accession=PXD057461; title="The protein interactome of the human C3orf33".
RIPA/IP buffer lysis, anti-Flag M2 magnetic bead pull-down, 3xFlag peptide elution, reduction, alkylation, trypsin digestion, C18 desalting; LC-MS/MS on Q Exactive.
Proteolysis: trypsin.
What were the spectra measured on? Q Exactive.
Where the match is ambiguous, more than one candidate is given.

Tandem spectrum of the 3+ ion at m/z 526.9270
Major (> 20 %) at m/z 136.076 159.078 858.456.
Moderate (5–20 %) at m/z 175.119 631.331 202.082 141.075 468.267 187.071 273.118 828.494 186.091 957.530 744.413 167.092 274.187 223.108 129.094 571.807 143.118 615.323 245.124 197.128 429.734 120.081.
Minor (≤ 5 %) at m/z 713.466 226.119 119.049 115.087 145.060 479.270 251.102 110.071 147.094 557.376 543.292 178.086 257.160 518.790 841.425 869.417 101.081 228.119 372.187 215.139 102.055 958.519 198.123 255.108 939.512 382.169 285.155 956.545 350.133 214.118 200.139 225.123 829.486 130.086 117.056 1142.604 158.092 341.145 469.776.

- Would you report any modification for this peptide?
  Yes, the peptide carries carbamidomethylation on H12.

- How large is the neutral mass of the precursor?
  1577.759 Da, the result of (m/z minus 1.00728) times 3.

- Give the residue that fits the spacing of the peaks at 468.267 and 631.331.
  The residue matching the gap of 163.064 is tyrosine (Y), residue mass 163.063.

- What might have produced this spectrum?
  DAYSGGAVNLYH[+57.0215]VR (very likely)

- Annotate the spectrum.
    136.076 immonium Y
  159.078 a2
  858.456 y6
  175.119 y1
  631.331 y4
  202.082 internal SGG
  468.267 y3
  187.071 b2
  273.118 internal SGGA
  957.530 y7
  744.413 y5
  274.187 y2
  223.108 internal YS-CO
  571.807 y10^2
  615.323 y11^2
  429.734 y6^2
  145.060 internal SG
  479.270 y7^2
  251.102 internal YS
  110.071 immonium H
  543.292 y9^2
  257.160 y2-NH3
  841.425 y6-NH3
  285.155 internal AVN
  350.133 b3
  214.118 internal VN
  1142.604 y10
  158.092 y1-NH3

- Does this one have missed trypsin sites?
  No missed cleavages.

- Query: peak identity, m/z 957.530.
  At m/z 957.530 the ion is y7, which denotes the last 7 residues (VNLYHVR), charge 1+.